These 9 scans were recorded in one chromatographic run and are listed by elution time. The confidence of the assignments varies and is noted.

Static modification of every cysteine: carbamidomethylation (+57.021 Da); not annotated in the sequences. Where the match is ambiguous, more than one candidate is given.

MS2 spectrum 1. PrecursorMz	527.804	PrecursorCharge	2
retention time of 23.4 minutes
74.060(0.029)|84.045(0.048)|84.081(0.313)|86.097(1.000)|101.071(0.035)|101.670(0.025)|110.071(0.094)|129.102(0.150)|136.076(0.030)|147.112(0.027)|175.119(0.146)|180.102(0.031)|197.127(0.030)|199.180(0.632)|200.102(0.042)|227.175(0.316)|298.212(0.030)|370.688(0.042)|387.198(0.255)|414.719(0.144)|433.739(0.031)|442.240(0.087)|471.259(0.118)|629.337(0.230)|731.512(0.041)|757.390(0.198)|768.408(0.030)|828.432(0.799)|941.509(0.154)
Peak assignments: 175.119 -> y1 +R | 387.198 -> y3 +PD | 629.337 -> y4 +K(+114.04) | 757.390 -> y5 +Q | 828.432 -> y6 +A | 414.719 -> y6²⁺ | 941.509 -> y7 +L | 471.259 -> y7²⁺ | 227.175 -> b2 +IL | 298.212 -> b3 +A | 370.688 -> y5-NH3²⁺ | 199.180 -> a2 | 200.102 -> internal AQ | 442.240 -> internal AQK(+114.04) | 84.045 -> Q-NH3 immonium | 86.097 -> L/I immonium | 101.071 -> Q immonium
Shortlist:
1. ILAQK(+114.04)PDR	secure
Mods: a diglycine remnant of ubiquitin on K5
Chemical formula: C45H79N15O14
Bonds covered: 6 of 7
Taxon: Mus musculus
Neutral mass: 1053.593 Da
Peptide ends: one end was not made by the enzyme
Stretches of unproven order: P6-D7

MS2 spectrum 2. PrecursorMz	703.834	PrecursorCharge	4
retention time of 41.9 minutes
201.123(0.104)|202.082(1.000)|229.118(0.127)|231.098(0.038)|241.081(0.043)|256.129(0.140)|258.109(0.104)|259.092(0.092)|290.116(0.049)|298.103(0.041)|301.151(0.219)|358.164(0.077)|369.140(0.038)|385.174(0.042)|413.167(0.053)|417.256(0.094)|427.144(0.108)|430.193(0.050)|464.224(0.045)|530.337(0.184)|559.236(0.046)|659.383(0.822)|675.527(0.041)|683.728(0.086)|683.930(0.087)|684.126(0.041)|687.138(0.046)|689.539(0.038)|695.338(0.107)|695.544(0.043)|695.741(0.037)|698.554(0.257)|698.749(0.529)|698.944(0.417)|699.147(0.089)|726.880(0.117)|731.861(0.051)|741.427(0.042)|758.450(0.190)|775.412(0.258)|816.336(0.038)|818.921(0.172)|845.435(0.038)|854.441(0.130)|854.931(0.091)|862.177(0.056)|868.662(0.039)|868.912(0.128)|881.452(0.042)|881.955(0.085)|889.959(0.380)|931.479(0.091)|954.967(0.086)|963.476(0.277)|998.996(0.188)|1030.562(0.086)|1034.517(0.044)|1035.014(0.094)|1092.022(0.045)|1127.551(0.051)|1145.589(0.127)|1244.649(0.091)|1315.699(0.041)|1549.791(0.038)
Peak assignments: 417.256 -> y2 +K(+114.04)R | 530.337 -> y3 +L | 659.383 -> y4 +E | 758.450 -> y5 +V | 1030.562 -> y8 +GNT | 1145.589 -> y9 +D | 1244.649 -> y10 +V | 1315.699 -> y11 +A | 726.880 -> y12²⁺ +H | 775.412 -> y13²⁺ +P | 818.921 -> y14²⁺ +S | 854.441 -> y15²⁺ +A | 889.959 -> y16²⁺ +A | 963.476 -> y17²⁺ +M(+15.99) | 998.996 -> y18²⁺ +A | 1034.517 -> y19²⁺ +A | 1092.022 -> y20²⁺ +D | 1127.551 -> y21²⁺ +A | 202.082 -> b2 +SN | 301.151 -> b3 +V | 430.193 -> b4 +E | 559.236 -> b5 +E | 816.336 -> b8 +ADA | 741.427 -> y5-NH3 | 845.435 -> y15-H2O²⁺ | 881.452 -> y16-NH3²⁺ | 931.479 -> y17-CH4SO²⁺ | 954.967 -> y17-NH3²⁺ | 413.167 -> b4-NH3 | 201.123 -> internal TV | 229.118 -> internal VE | 231.098 -> internal EE-CO | 241.081 -> internal EE-H2O | 256.129 -> internal ASP | 258.109 -> internal ADA | 259.092 -> internal EE | 290.116 -> internal AAM(+15.99) | 881.955 -> y16-NH3²⁺+i | 1035.014 -> y19²⁺+i
Shortlist:
1. SNVEEADAAM(+15.99)AASPHAVDGNTVELK(+114.04)R	secure
Mods: oxidation on M10 and a diglycine remnant of ubiquitin on K25
Chemical formula: C114H186N36O45S
Bonds covered: 21 of 25
Taxon: Mus musculus
Neutral mass: 2811.307 Da
Peptide ends: one end was not made by the enzyme
Stretches of unproven order: S1-N2, G19-T21, K25-R26

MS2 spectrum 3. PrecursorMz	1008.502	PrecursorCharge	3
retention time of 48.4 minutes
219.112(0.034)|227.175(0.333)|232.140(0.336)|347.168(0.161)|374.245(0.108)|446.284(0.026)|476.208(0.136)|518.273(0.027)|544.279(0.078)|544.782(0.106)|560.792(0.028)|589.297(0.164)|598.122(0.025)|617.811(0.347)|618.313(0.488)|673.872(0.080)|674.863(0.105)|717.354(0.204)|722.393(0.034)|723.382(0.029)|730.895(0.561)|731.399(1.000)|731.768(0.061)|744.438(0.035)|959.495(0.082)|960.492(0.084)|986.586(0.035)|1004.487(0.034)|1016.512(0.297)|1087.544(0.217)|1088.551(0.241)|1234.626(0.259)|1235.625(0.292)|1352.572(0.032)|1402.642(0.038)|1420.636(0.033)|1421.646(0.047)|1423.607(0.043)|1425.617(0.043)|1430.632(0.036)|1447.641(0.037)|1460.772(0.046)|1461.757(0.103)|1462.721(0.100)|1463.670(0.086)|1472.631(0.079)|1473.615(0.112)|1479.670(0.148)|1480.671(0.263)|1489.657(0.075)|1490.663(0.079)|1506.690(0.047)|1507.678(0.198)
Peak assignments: no ion series assigned
Shortlist: no peptide assigned
Neutral mass: 3022.484 Da

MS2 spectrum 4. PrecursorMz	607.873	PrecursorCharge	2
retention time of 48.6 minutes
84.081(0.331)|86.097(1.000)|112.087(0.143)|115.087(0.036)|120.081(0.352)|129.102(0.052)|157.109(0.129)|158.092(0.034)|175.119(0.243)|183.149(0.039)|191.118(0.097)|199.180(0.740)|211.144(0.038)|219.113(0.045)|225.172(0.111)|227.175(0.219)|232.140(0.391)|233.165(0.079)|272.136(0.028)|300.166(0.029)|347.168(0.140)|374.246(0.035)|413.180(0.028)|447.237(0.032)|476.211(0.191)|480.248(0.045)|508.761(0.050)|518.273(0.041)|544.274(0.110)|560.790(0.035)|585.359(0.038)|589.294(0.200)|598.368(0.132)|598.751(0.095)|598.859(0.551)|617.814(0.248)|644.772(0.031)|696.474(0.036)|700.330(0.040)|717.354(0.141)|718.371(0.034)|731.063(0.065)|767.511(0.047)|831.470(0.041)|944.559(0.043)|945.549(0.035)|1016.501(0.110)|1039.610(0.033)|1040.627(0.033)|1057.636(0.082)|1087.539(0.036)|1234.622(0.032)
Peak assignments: 175.119 -> y1 +R | 447.237 -> y4 +TGN | 518.273 -> y5 +A | 718.371 -> y7 +SL | 831.470 -> y8 +I | 944.559 -> y9 +L | 1057.636 -> y10 +I | 696.474 -> b6 | 767.511 -> b7 +A | 1039.610 -> b10 +TGN | 157.109 -> y1-H2O | 158.092 -> y1-NH3 | 272.136 -> y2-NH3 | 1040.627 -> y10-NH3 | 598.368 -> parent-H2O²⁺ | 598.859 -> parent-NH3²⁺ | 86.097 -> L/I immonium | 112.087 -> R-NH3 immonium
Shortlist:
1. RILISLATGNR selected as M+1	probable
Mods: none
Chemical formula: C52H96N18O15
Bonds covered: 7 of 10
Neutral mass: 1213.731 Da (M+1 peak)
Stretches of unproven order: S5-L6, T8-N10

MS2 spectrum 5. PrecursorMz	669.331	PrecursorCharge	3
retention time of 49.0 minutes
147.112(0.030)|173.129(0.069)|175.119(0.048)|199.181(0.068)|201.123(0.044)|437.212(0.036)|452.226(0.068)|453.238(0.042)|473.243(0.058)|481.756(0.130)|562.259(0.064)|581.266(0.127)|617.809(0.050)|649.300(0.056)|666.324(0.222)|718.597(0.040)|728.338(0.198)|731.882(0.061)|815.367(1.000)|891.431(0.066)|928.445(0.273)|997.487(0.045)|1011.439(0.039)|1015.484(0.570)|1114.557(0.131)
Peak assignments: 175.119 -> y1 +R | 452.226 -> y3 +NY | 581.266 -> y4 +E | 728.338 -> y5 +F | 815.367 -> y6 +S | 928.445 -> y7 +I | 1015.484 -> y8 +S | 1114.557 -> y9 +V | 562.259 -> b5 | 649.300 -> b6 +S | 891.431 -> b7 +K(+114.04) | 997.487 -> y8-H2O | 437.212 -> b7-H2O²⁺ | 173.129 -> internal SI-CO | 201.123 -> internal SI
Shortlist:
1. KFNGDSK(+114.04)VSISFENYR selected as M+1	secure
Mods: a diglycine remnant of ubiquitin on K7
Chemical formula: C88H133N25O29
Bonds covered: 10 of 15
Taxon: Mus musculus
Neutral mass: 2004.971 Da (M+1 peak)
Stretches of unproven order: K1-D5, N14-Y15

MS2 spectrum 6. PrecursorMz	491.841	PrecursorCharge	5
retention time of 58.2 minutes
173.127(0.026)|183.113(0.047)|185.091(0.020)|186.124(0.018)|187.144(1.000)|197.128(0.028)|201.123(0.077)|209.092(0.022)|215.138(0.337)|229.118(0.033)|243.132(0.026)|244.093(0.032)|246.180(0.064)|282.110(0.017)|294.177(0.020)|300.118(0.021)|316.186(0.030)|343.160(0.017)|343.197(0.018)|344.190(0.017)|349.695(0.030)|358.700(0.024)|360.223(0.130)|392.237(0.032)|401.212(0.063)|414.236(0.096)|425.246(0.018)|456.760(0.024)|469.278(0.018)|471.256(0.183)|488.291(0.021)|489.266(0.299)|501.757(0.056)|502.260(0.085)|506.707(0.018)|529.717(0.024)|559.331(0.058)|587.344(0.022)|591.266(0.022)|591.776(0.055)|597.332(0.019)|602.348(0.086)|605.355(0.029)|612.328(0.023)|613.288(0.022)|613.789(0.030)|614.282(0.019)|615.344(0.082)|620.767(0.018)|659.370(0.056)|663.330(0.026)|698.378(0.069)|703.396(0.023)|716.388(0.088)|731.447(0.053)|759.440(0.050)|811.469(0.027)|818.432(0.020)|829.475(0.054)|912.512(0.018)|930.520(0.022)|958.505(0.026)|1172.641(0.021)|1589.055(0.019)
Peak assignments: 246.180 -> y2 +VK | 489.266 -> y4 +DQ | 401.212 -> b3 +ASK(+114.04) | 502.260 -> b4 +T | 615.344 -> b5 +L | 716.388 -> b6 +T | 358.700 -> b6²⁺ | 471.256 -> y4-H2O | 597.332 -> b5-H2O | 698.378 -> b6-H2O | 349.695 -> b6-H2O²⁺ | 316.186 -> internal TLT | 343.160 -> internal DQV
Shortlist:
1. ASK(+114.04)TLTPSGDLQETFSGMDQVK selected as M+1	probable
Mods: a diglycine remnant of ubiquitin on K3
Chemical formula: C103H168N28O39S
Bonds covered: 6 of 21
Taxon: Mus musculus
Neutral mass: 2454.169 Da (M+1 peak)
Stretches of unproven order: A1-K3, P7-M18, D19-Q20, V21-K22

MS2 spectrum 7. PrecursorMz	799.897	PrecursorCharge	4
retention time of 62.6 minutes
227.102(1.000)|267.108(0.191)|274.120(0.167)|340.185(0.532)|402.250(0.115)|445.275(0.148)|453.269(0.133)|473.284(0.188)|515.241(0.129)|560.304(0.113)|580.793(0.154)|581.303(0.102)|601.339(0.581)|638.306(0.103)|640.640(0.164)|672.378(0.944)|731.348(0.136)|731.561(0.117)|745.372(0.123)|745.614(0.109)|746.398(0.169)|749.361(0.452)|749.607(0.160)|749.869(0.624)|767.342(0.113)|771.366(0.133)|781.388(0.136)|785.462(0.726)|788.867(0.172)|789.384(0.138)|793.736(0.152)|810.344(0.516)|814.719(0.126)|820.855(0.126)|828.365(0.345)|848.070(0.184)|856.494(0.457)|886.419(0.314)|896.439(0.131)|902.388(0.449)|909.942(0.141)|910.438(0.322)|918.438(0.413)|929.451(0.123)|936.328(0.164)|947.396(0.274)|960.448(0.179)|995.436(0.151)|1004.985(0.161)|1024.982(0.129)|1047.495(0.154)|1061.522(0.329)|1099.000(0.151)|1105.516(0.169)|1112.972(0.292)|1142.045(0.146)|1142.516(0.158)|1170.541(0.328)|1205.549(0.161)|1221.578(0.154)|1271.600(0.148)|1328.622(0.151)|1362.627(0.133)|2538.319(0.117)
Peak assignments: 445.275 -> y4 | 560.304 -> y5 +D | 918.438 -> y8 +DDK | 1047.495 -> y9 +E | 580.793 -> y10²⁺ +I | 638.306 -> y11²⁺ +D | 1362.627 -> y12 +S | 731.348 -> y13²⁺ +V | 788.867 -> y14²⁺ +D | 909.942 -> y15²⁺ +K(+114.04) | 960.448 -> y16²⁺ +T | 640.640 -> y16³⁺ | 1024.982 -> y17²⁺ +E | 1142.045 -> y19²⁺ +SF | 1170.541 -> y20²⁺ +G | 1271.600 -> y22²⁺ +TT | 848.070 -> y22³⁺ | 749.361 -> y26⁴⁺ | 515.241 -> y9-H2O²⁺ | 749.607 -> y26⁴⁺+i | 910.438 -> y15²⁺+i
Shortlist:
1. LSPELLTTGSFETK(+114.04)DVSDIEDDKDGIQK selected as M+2	secure
Mods: a diglycine remnant of ubiquitin on K14
Chemical formula: C136H220N34O54
Bonds covered: 16 of 27
Taxon: Mus musculus
Neutral mass: 3195.559 Da (M+2 peak)
Stretches of unproven order: L1-S2, P3-L6, S10-F11, D21-K23, G25-K28

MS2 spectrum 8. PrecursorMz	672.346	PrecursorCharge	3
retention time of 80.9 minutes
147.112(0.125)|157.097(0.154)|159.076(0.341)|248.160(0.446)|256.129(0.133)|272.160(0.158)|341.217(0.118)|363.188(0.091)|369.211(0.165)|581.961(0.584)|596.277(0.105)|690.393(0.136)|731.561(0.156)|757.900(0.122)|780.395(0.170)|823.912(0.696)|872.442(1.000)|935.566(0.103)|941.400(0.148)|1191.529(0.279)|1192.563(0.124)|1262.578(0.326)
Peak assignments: 147.112 -> y1 +K | 248.160 -> y2 +T | 363.188 -> y3 +D | 941.400 -> y7 | 596.277 -> y9²⁺ +HI | 1262.578 -> y10 +A | 780.395 -> y13²⁺ +ALL | 823.912 -> y14²⁺ +S | 872.442 -> y15²⁺ +P | 581.961 -> y15³⁺ | 159.076 -> b2 +TG | 272.160 -> b3 +L | 369.211 -> b4 +P | 341.217 -> a4 | 256.129 -> internal PSA
Shortlist:
1. TGLPSALLAHIW(+31.99)SLCDTK	probable
Mods: dioxidation on W12
Chemical formula: C89H143N23O28S
Bonds covered: 10 of 17
Taxon: Mus musculus
Neutral mass: 2014.016 Da
Stretches of unproven order: T1-G2, A6-L8, H10-I11, W12-C15

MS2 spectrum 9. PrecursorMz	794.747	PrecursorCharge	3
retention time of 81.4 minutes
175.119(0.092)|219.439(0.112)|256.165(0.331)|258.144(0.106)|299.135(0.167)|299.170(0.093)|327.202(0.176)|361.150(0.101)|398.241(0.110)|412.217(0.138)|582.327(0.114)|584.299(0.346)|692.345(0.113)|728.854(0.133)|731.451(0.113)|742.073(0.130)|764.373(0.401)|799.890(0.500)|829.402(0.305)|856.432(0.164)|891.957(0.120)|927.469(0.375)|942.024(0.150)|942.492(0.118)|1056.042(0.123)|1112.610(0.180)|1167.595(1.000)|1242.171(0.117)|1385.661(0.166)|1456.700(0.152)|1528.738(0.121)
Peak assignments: 692.345 -> y6 | 829.402 -> y7 +H | 942.492 -> y8 +L | 1167.595 -> y10 +PQ | 584.299 -> y10²⁺ | 1385.661 -> y11 +W(+31.99) | 1456.700 -> y12 +A | 728.854 -> y12²⁺ | 764.373 -> y13²⁺ +A | 799.890 -> y14²⁺ +A | 856.432 -> y15²⁺ +L | 891.957 -> y16²⁺ +A | 927.469 -> y17²⁺ +A | 1056.042 -> y20²⁺ +SAV | 412.217 -> b5-H2O | 582.327 -> b7-H2O | 256.165 -> internal AAL | 258.144 -> internal SAV | 327.202 -> internal AALA | 361.150 -> internal AAW(+31.99)
Shortlist:
1. SALSAVAALAAAW(+31.99)PQLHQGCSLK	probable
Mods: dioxidation on W13
Chemical formula: C104H168N30O32S
Bonds covered: 12 of 22
Taxon: Mus musculus
Neutral mass: 2381.219 Da
Stretches of unproven order: S1-L3, S4-V6, P14-Q15, Q18-K23

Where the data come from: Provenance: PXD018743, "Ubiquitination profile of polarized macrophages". The sample was obtained from Mus musculus. The sample: material: macrophages; treatment: interleukin-4; extract: K-ε-GG ubiquitin remnant peptide enrichment. Proteolysis: trypsin. Instrument and fragmentation method: Q Exactive, HCD.